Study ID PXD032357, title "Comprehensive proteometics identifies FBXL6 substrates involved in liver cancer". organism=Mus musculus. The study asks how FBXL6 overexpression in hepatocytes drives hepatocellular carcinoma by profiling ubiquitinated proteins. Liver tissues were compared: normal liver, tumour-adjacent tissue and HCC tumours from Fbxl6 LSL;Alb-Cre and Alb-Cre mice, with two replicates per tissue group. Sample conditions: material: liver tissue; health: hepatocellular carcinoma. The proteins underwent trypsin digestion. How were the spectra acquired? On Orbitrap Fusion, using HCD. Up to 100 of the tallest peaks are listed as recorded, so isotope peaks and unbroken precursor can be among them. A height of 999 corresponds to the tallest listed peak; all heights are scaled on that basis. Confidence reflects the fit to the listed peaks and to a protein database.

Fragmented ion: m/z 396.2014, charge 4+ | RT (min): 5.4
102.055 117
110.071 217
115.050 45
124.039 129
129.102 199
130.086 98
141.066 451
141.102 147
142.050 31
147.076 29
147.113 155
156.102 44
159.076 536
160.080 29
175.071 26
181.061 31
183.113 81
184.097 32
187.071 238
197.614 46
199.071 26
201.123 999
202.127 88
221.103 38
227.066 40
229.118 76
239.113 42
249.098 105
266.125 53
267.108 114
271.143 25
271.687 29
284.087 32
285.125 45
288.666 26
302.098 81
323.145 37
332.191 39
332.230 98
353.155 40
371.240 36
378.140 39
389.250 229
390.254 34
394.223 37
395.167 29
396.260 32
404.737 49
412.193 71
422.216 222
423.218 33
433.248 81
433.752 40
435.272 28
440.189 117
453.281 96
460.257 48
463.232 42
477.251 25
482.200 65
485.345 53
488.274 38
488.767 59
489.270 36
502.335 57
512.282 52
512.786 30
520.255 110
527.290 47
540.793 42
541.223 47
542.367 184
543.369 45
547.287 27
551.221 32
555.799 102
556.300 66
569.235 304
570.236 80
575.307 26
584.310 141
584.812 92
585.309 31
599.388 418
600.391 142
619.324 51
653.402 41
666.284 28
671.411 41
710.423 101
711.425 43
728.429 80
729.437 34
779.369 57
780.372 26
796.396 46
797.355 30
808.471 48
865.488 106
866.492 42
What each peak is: [(147.11, "y1"), (389.25, "y2"), (502.34, "y3"), (599.39, "y4"), (728.43, "y5"), (865.49, "y6"), (433.25, "y6^2+"), (540.79, "y8^2+"), (584.31, "y9^2+"), (187.07, "b2"), (302.10, "b3"), (129.10, "y1-H2O"), (130.09, "y1-NH3"), (371.24, "y2-H2O"), (710.42, "y5-H2O"), (488.27, "y7-H2O^2+"), (488.77, "y7-NH3^2+"), (575.31, "y9-H2O^2+"), (284.09, "b3-H2O"), (159.08, "a2"), (353.16, "internal SQH"), (395.17, "internal QHE"), (440.19, "internal SSQH"), (453.28, "internal PLK[+114.0429]"), (482.20, "internal SQHE"), (102.06, "immonium E"), (110.07, "immonium H"), (160.08, "a2 iso1"), (390.25, "y2 iso1"), (433.75, "y6^2+ iso1"), (489.27, "y7-NH3^2+ iso1"), (584.81, "y9^2+ iso1"), (585.31, "y9^2+ iso2"), (600.39, "y4 iso1"), (711.43, "y5-H2O iso1"), (729.44, "y5 iso1"), (866.49, "y6 iso1")]
Putative peptide: GEDLSSQHEPLK[+114.0429]K (99%)
Modified residues: a diglycine remnant of ubiquitin on K12
Theoretical neutral mass: 1580.7794 Da
Mass error: -1.9 ppm
Backbone bonds with an ion: 10 of 12
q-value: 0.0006
Protein's organism: Mus musculus
Order not shown by the fragments: G1-E2, S6-Q7